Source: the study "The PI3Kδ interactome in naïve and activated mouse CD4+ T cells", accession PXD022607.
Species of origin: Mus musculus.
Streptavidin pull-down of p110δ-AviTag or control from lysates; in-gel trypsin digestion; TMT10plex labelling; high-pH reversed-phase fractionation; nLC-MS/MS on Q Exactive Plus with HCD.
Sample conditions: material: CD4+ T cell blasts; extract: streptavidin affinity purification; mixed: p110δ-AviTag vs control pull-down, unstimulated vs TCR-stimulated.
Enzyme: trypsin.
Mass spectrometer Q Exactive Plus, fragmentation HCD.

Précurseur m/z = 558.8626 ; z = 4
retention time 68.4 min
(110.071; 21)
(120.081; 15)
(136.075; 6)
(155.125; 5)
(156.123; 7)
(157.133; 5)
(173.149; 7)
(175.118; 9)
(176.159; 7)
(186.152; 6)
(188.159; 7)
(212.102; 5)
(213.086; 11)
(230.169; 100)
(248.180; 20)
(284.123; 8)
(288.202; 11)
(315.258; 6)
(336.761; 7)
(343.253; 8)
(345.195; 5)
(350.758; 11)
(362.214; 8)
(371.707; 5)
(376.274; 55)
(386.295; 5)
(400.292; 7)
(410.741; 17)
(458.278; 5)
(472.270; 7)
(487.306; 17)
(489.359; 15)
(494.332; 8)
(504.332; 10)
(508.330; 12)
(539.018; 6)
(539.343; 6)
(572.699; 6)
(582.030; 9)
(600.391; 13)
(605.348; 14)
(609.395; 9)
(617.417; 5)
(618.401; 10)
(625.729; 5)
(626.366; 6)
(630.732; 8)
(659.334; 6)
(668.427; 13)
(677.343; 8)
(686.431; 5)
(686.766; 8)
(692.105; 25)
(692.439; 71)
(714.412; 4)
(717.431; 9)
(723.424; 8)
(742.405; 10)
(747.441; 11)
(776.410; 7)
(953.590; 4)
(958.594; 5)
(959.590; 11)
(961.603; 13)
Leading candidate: [TMT6plex]-LK[TMT6plex]VSELK[TMT6plex]EELK[TMT6plex]
Conf.: very strong, 99%
Mods: a TMT 6/10/11-plex tag on the N-terminus, a TMT 6/10/11-plex tag on K2, a TMT 6/10/11-plex tag on K7 and a TMT 6/10/11-plex tag on K11
Calculated mass: 2231.4276 Da
Explained intensity: 37%
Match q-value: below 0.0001
From protein: Heterogeneous nuclear ribonucleoprotein U (Hnrnpu, Q8VEK3)
Order not shown by the fragments: S4-E5, L6-K7
Matched peaks:
(110.071; 21) "?"
(120.081; 15) "?"
(136.075; 6) "?"
(155.125; 5) "?"
(156.123; 7) "?"
(157.133; 5) "?"
(173.149; 7) "?"
(175.118; 9) "?"
(176.159; 7) "?"
(186.152; 6) "?"
(188.159; 7) "?"
(212.102; 5) "?"
(213.086; 11) "?"
(230.169; 100) "intact tag"
(248.180; 20) "?"
(284.123; 8) "?"
(288.202; 11) "?"
(315.258; 6) "a1"
(336.761; 7) "?"
(343.253; 8) "b1"
(345.195; 5) "?"
(350.758; 11) "b2^2"
(362.214; 8) "?"
(371.707; 5) "?"
(376.274; 55) "y1"
(386.295; 5) "?"
(400.292; 7) "b3^2"
(410.741; 17) "?"
(458.278; 5) "?"
(472.270; 7) "?"
(487.306; 17) "?"
(489.359; 15) "y2"
(494.332; 8) "?"
(504.332; 10) "?"
(508.330; 12) "b5^2"
(539.018; 6) "b8^3"
(539.343; 6) "?"
(572.699; 6) "?"
(582.030; 9) "b9^3"
(600.391; 13) "y3-H2O"
(605.348; 14) "?"
(609.395; 9) "y6^2"
(617.417; 5) "?"
(618.401; 10) "y3"
(625.729; 5) "?"
(626.366; 6) "?"
(630.732; 8) "y10^3"
(659.334; 6) "?"
(668.427; 13) "?"
(677.343; 8) "?"
(686.431; 5) "?"
(686.766; 8) "?"
(692.105; 25) "?"
(692.439; 71) "?"
(714.412; 4) "?"
(717.431; 9) "y8^2"
(723.424; 8) "?"
(742.405; 10) "?"
(747.441; 11) "y4"
(776.410; 7) "?"
(953.590; 4) "?"
(958.594; 5) "?"
(959.590; 11) "?"
(961.603; 13) "?"